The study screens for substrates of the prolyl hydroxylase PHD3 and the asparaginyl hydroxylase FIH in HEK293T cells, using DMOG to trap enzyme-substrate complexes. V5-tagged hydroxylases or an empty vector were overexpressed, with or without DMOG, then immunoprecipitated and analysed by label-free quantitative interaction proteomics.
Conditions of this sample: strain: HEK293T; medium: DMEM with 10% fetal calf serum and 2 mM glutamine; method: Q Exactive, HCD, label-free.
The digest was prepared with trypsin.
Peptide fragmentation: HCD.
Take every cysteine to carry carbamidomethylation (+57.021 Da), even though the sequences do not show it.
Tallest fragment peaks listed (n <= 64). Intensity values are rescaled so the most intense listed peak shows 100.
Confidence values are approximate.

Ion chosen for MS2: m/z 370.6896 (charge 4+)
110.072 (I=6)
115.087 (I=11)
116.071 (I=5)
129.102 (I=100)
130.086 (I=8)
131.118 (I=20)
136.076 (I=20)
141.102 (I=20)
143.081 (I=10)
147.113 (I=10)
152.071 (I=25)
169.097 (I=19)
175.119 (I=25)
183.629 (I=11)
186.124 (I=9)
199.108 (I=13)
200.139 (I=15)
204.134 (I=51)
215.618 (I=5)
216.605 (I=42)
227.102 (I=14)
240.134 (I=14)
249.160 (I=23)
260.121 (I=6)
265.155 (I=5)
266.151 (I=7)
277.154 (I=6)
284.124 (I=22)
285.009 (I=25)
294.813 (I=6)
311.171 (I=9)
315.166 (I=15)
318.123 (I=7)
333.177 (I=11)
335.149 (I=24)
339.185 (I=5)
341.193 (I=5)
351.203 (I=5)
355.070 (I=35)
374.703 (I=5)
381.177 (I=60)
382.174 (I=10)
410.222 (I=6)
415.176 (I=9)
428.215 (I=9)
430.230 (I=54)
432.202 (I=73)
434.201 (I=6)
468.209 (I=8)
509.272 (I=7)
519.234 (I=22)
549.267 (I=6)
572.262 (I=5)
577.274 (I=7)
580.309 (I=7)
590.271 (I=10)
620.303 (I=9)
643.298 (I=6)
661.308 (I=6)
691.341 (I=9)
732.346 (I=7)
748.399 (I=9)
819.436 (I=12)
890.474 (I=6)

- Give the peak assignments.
  432.202 (y3) | 381.177 (internal PPAD) | 216.605 (y3^2+) | 175.119 (y1) | 335.149 (y2) | 284.124 (internal PAD) | 519.234 (y4) | 200.139 (b2) | 240.134 (internal PAA) | 819.436 (b9) | 590.271 (y5) | 748.399 (b8) | 311.171 (internal PAAA) | 415.176 (y3-NH3) | 580.309 (b6) | 732.346 (y7) | 266.151 (internal PPA) | 318.123 (y2-NH3) | 890.474 (b10) | 260.121 (y4^2+) | 549.267 (internal PPADPA) | 410.222 (b9^2+) | 643.298 (y6-H2O) | 661.308 (y6) | 572.262 (y5-H2O) | 339.185 (b7^2+) | 374.703 (b8^2+)

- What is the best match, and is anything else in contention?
  AKPPADPAAAASPCR, probability 0.99

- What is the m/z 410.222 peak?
  The ion b9^2+ accounts for m/z 410.222: the first 9 residues (AKPPADPAA), charge 2+.

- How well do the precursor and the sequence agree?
  Compared with the calculated m/z (370.6898), the error amounts to -0.5 ppm.